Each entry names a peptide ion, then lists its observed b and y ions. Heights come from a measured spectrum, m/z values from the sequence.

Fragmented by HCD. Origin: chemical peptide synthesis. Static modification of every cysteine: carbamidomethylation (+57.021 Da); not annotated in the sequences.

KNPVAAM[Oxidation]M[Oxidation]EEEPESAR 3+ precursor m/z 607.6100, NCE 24
BEGIN PEAKS
MZ 175.119 rel 20 ion y1
MZ 243.145 rel 90 ion b2
MZ 246.156 rel 30 ion y2
MZ 280.145 rel 370 ion y5++
MZ 291.174 rel 20 ion b6++
MZ 333.188 rel 80 ion y3
MZ 344.667 rel 10 ion y6++
MZ 364.692 rel 180 ion b7++
MZ 409.188 rel 10 ion y7++
MZ 438.209 rel 160 ion b8++
MZ 439.266 rel 220 ion b4
MZ 462.231 rel 30 ion y4
MZ 473.709 rel 10 ion y8++
MZ 502.731 rel 200 ion b9++
MZ 510.303 rel 160 ion b5
MZ 547.227 rel 170 ion y9++
MZ 559.283 rel 999 ion y5
MZ 567.252 rel 240 ion b10++
MZ 581.341 rel 210 ion b6
MZ 620.745 rel 140 ion y10++
MZ 631.773 rel 260 ion b11++
MZ 656.263 rel 110 ion y11++
MZ 688.326 rel 380 ion y6
MZ 691.782 rel 130 ion y12++
MZ 728.376 rel 230 ion b7
MZ 789.842 rel 160 ion y14++
MZ 817.369 rel 360 ion y7
MZ 846.864 rel 20 ion y15++
MZ 875.411 rel 50 ion b8
MZ 946.411 rel 140 ion y8
MZ 1004.454 rel 50 ion b9
MZ 1093.447 rel 90 ion y9
MZ 1133.497 rel 50 ion b10
MZ 1262.539 rel 90 ion b11
END PEAKS

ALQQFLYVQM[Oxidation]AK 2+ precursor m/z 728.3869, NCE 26
BEGIN PEAKS
MZ 147.113 rel 160 ion y1
MZ 185.128 rel 280 ion b2
MZ 218.150 rel 50 ion y2
MZ 313.187 rel 310 ion b3
MZ 365.185 rel 150 ion y3
MZ 441.246 rel 210 ion b4
MZ 493.244 rel 340 ion y4
MZ 588.314 rel 270 ion b5
MZ 592.312 rel 599 ion y5
MZ 636.326 rel 170 ion y10++
MZ 692.868 rel 40 ion y11++
MZ 755.376 rel 999 ion y6
MZ 864.461 rel 50 ion b7
MZ 868.460 rel 809 ion y7
MZ 1015.528 rel 819 ion y8
MZ 1143.587 rel 609 ion y9
END PEAKS

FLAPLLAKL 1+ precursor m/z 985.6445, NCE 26
BEGIN PEAKS
MZ 260.197 rel 80 ion y2
MZ 261.160 rel 40 ion b2
MZ 331.234 rel 60 ion y3
MZ 332.197 rel 90 ion b3
MZ 429.250 rel 80 ion b4
MZ 444.318 rel 160 ion y4
MZ 542.334 rel 340 ion b5
MZ 654.455 rel 999 ion y6
MZ 655.418 rel 769 ion b6
MZ 725.492 rel 320 ion y7
MZ 726.455 rel 739 ion b7
MZ 854.550 rel 250 ion b8
END PEAKS

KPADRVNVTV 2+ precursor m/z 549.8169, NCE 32
BEGIN PEAKS
MZ 118.086 rel 30 ion y1
MZ 219.134 rel 140 ion y2
MZ 226.155 rel 30 ion b2
MZ 391.219 rel 70 ion b7++
MZ 432.245 rel 20 ion y4
MZ 440.754 rel 80 ion b8++
MZ 485.769 rel 70 ion y9++
MZ 491.277 rel 140 ion b9++
MZ 687.415 rel 60 ion y6
MZ 781.432 rel 50 ion b7
MZ 802.442 rel 50 ion y7
MZ 873.479 rel 220 ion y8
MZ 880.500 rel 60 ion b8
MZ 970.532 rel 999 ion y9
MZ 981.548 rel 20 ion b9
END PEAKS

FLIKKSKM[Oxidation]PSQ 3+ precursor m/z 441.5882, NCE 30
BEGIN PEAKS
MZ 147.076 rel 759 ion y1
MZ 234.108 rel 130 ion y2
MZ 261.160 rel 769 ion b2
MZ 331.161 rel 310 ion y3
MZ 374.244 rel 60 ion b3
MZ 411.213 rel 100 ion y7++
MZ 423.284 rel 60 ion b7++
MZ 475.260 rel 519 ion y8++
MZ 478.197 rel 70 ion y4
MZ 496.802 rel 140 ion b8++
MZ 531.802 rel 999 ion y9++
MZ 545.328 rel 30 ion b9++
MZ 588.344 rel 609 ion y10++
MZ 588.844 rel 699 ion b10++
MZ 606.292 rel 50 ion y5
MZ 630.434 rel 20 ion b5
MZ 693.324 rel 220 ion y6
MZ 717.466 rel 20 ion b6
MZ 821.419 rel 410 ion y7
MZ 949.514 rel 60 ion y8
END PEAKS

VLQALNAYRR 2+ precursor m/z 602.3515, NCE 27
BEGIN PEAKS
MZ 175.119 rel 999 ion y1
MZ 213.160 rel 300 ion b2
MZ 341.218 rel 480 ion b3
MZ 412.255 rel 310 ion b4
MZ 496.275 rel 589 ion y8++
MZ 552.817 rel 310 ion y9++
MZ 679.363 rel 290 ion y5
MZ 792.448 rel 160 ion y6
MZ 863.485 rel 240 ion y7
MZ 1029.584 rel 609 ion b9
END PEAKS

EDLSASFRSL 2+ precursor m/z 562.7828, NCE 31
BEGIN PEAKS
MZ 132.102 rel 370 ion y1
MZ 219.134 rel 30 ion y2
MZ 245.077 rel 440 ion b2
MZ 358.161 rel 40 ion b3
MZ 375.235 rel 70 ion y3
MZ 522.303 rel 210 ion y4
MZ 609.336 rel 679 ion y5
MZ 680.373 rel 699 ion y6
MZ 767.405 rel 999 ion y7
MZ 880.489 rel 270 ion y8
MZ 995.516 rel 40 ion y9
END PEAKS

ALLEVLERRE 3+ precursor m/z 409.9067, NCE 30
BEGIN PEAKS
MZ 185.128 rel 70 ion b2
MZ 230.635 rel 30 ion y3++
MZ 401.233 rel 150 ion y6++
MZ 460.263 rel 30 ion y3
MZ 465.754 rel 240 ion y7++
MZ 522.296 rel 999 ion y8++
MZ 578.838 rel 130 ion y9++
END PEAKS

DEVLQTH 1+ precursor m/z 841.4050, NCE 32
BEGIN PEAKS
MZ 156.077 rel 519 ion y1
MZ 245.077 rel 679 ion b2
MZ 257.124 rel 699 ion y2
MZ 344.145 rel 999 ion b3
MZ 385.183 rel 230 ion y3
MZ 457.229 rel 300 ion b4
MZ 498.267 rel 280 ion y4
MZ 585.288 rel 50 ion b5
MZ 597.336 rel 80 ion y5
MZ 686.336 rel 100 ion b6
MZ 726.378 rel 50 ion y6
END PEAKS

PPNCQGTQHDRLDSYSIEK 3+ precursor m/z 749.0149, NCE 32
BEGIN PEAKS
MZ 147.113 rel 999 ion y1
MZ 195.113 rel 105 ion b2
MZ 276.155 rel 579 ion y2
MZ 389.239 rel 158 ion y3
MZ 476.271 rel 210 ion y4
MZ 555.793 rel 210 ion y9++
MZ 646.283 rel 105 ion b11++
MZ 654.266 rel 105 ion b6
MZ 726.367 rel 210 ion y6
MZ 760.339 rel 526 ion b13++
MZ 803.855 rel 158 ion b14++
MZ 824.900 rel 158 ion y14++
MZ 885.387 rel 315 ion b15++
MZ 928.903 rel 841 ion b16++
MZ 968.945 rel 210 ion y16++
MZ 985.445 rel 315 ion b17++
MZ 1025.966 rel 105 ion y17++
MZ 1049.966 rel 315 ion b18++
MZ 1074.492 rel 263 ion y18++
MZ 1135.458 rel 263 ion b10
END PEAKS

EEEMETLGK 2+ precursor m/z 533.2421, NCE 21
BEGIN PEAKS
MZ 147.113 rel 83 ion y1
MZ 204.134 rel 785 ion y2
MZ 259.092 rel 202 ion b2
MZ 317.218 rel 297 ion y3
MZ 339.678 rel 48 ion y6++
MZ 388.135 rel 59 ion b3
MZ 404.199 rel 226 ion y7++
MZ 418.266 rel 880 ion y4
MZ 468.721 rel 24 ion y8++
MZ 547.309 rel 999 ion y5
MZ 678.349 rel 714 ion y6
MZ 807.392 rel 606 ion y7
MZ 862.350 rel 24 ion b7
MZ 936.434 rel 36 ion y8
END PEAKS

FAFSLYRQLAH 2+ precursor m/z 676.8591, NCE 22
BEGIN PEAKS
MZ 156.077 rel 969 ion y1
MZ 219.113 rel 100 ion b2
MZ 227.114 rel 290 ion y2
MZ 340.198 rel 50 ion y3
MZ 366.181 rel 40 ion b3
MZ 453.213 rel 30 ion b4
MZ 468.257 rel 30 ion y4
MZ 494.272 rel 70 ion y8++
MZ 507.264 rel 20 ion b8++
MZ 563.806 rel 40 ion b9++
MZ 566.297 rel 50 ion b5
MZ 567.806 rel 310 ion y9++
MZ 599.324 rel 40 ion b10++
MZ 603.325 rel 60 ion y10++
MZ 624.358 rel 60 ion y5
MZ 787.421 rel 210 ion y6
MZ 900.505 rel 80 ion y7
MZ 987.537 rel 150 ion y8
MZ 1013.520 rel 50 ion b8
MZ 1126.604 rel 250 ion b9
MZ 1134.605 rel 80 ion y9
MZ 1197.641 rel 999 ion b10
END PEAKS